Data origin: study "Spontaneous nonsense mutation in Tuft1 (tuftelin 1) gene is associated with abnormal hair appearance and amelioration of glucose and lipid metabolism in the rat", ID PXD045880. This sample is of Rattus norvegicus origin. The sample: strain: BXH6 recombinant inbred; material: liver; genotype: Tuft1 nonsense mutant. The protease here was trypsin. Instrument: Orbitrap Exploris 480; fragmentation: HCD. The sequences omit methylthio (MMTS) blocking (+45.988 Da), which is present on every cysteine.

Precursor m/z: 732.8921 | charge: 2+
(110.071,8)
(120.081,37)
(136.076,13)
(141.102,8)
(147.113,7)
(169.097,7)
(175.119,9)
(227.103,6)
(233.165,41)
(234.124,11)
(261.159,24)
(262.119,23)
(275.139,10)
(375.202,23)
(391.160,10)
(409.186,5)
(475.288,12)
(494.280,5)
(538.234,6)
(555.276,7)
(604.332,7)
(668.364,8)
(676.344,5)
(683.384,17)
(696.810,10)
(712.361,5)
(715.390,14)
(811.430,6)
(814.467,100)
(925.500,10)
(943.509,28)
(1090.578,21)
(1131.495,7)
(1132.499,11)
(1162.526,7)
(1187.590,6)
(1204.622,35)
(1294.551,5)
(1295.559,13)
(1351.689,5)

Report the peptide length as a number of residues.
12 residues in total.

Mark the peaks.
147.11 (y1 +K) | 475.29 (y4 +SQI) | 604.33 (y5 +E) | 814.47 (y7 +PL) | 943.51 (y8 +E) | 1090.58 (y9 +F) | 1204.62 (y10 +N) | 1351.69 (y11 +F) | 676.34 (y11²⁺) | 261.16 (b2 +IF) | 375.20 (b3 +N) | 925.50 (y8-H2O) | 233.17 (a2) | 227.10 (int. EP) | 234.12 (int. FN-CO) | 262.12 (int. FN) | 391.16 (int. NFE) | 409.19 (int. FNF) | 538.23 (int. FNFE) | 555.28 (int. PLESQ) | 668.36 (int. PLESQI) | 120.08 (immonium F)

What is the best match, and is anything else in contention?
IFNFEPLESQIK - 99%

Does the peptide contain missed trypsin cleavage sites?
Missed cleavages: none.

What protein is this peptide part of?
Ubiquitin-like modifier activating enzyme 6 (Uba6, A0ABK0LTY5), residues 560 to 571.

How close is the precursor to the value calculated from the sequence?
Using the theoretical m/z of 732.8903, one obtains an error of +2.5 ppm.